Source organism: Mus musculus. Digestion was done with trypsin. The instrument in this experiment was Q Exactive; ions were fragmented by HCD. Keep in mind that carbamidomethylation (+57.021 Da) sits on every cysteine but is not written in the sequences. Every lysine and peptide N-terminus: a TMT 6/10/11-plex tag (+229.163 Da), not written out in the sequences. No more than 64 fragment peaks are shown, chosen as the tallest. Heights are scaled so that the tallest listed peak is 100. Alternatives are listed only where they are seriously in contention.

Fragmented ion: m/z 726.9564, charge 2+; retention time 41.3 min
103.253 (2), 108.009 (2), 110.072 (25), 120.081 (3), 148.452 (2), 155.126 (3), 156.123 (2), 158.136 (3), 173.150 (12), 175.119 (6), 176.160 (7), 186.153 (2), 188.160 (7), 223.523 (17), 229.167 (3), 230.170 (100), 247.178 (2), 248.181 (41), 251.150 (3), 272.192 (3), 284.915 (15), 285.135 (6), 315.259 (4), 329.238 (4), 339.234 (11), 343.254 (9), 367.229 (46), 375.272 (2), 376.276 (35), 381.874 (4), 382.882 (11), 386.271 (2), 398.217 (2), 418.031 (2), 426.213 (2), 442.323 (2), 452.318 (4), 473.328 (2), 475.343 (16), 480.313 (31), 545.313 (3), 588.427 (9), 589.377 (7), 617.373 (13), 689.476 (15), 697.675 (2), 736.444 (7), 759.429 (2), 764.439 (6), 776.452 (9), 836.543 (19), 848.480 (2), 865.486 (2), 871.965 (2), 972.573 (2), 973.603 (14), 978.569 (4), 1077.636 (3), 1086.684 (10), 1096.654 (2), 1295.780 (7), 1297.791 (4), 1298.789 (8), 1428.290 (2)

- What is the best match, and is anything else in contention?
  HLHFTLVK
Confidence: 0.99

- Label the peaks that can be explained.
  110.072 is imm. H | 120.081 is imm. F | 230.170 is tag ion | 251.150 is int. LH | 285.135 is int. HF | 339.234 is a1 | 367.229 is b1 | 376.276 is y1 | 398.217 is int. LHF | 452.318 is a2 | 475.343 is y2 | 480.313 is b2 | 588.427 is y3 | 589.377 is a3 | 617.373 is b3 | 689.476 is y4 | 736.444 is a4 | 764.439 is b4 | 836.543 is y5 | 865.486 is b5 | 973.603 is y6 | 978.569 is b6 | 1077.636 is b7 | 1086.684 is y7